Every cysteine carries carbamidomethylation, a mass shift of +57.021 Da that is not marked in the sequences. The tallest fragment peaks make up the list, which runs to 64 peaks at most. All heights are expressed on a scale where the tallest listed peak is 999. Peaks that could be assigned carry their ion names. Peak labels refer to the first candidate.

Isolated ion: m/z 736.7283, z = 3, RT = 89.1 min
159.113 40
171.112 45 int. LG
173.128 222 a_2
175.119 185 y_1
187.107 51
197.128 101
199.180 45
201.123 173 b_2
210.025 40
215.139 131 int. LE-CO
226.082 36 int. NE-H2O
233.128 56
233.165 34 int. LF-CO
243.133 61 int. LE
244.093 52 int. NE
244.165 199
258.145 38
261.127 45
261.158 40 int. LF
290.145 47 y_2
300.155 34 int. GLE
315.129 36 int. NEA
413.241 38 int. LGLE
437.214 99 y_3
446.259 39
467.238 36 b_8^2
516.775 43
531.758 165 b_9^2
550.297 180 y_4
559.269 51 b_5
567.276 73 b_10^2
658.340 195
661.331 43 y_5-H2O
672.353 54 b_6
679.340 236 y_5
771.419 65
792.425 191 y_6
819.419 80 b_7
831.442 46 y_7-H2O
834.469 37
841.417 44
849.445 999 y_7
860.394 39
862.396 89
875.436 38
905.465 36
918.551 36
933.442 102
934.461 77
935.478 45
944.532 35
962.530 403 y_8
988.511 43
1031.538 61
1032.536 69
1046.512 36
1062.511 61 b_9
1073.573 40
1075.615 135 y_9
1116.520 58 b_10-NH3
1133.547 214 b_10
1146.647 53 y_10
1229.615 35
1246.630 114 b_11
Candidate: TVDKDLFNEALLGLEIFDR (0.90)
Modified residues: none
Chemical formula: C100H158N24O32
Matched intensity: 71%
Measured neutral mass: 2207.163 Da

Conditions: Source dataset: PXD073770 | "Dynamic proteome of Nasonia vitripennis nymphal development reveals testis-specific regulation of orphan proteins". Material from Nasonia vitripennis was analysed. The protease here was trypsin. Spectrometer: Q Exactive HF.